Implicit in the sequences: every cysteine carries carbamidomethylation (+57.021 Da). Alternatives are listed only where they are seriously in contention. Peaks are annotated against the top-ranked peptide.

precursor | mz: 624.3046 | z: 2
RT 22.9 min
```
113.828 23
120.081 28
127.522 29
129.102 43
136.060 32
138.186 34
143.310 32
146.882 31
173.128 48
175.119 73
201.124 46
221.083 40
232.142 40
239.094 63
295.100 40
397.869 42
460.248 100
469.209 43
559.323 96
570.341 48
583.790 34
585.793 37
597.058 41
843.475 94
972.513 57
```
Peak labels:
  175.119 y1
  460.248 y4
  559.323 y5
  843.475 y8
  972.513 y9
Candidate: GAM(ox)EGNLVSPTR, highly likely
Modified residues: oxidation on M3
Chemical formula: C50H86N16O19S
Precursor error: -2.4 ppm
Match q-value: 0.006
Order not fixed by the main ion series: G1-M3, G5-L7, S9-T11

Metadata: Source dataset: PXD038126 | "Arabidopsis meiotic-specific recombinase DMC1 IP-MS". Organism of origin: Arabidopsis thaliana. Conditions of this sample: treatment: anti-FLAG immunoprecipitation. The protease used was trypsin. Acquisition details: instrument Orbitrap Fusion Lumos, fragmentation HCD.